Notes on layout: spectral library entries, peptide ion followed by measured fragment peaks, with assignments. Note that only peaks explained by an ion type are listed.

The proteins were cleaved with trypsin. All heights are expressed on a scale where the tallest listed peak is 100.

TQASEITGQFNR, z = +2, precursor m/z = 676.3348
```text
120.0808   13 "imm F"
141.0654   4 "int AS-H2O"
158.0920   8 "y1-NH3"
159.0760   6 "int AS"
175.1190   41 "y1"
186.0872   8 "int GQ"
202.1184   6 "a2"
212.1024   14 "b2-H2O"
213.0868   6 "b2-NH3"
215.1389   6 "int IT"
230.1133   100 "b2"
272.1337   6 "y2-NH3"
283.1391   7 "b3-H2O"
287.1339   6 "int QAS"
289.1607   5 "y2"
301.1500   18 "b3"
370.1721   7 "b4-H2O"
419.2031   5 "y3-NH3"
436.2308   7 "y3"
499.2137   5 "b5-H2O"
621.3092   29 "y5"
722.3575   51 "y6"
835.4443   34 "y7"
964.4874   19 "y8"
1051.5165   45 "y9"
1104.5402   7 "y10-H2O"
1105.5325   7 "y10-NH3"
1122.5527   75 "y10"
```
Posterior probability: 99%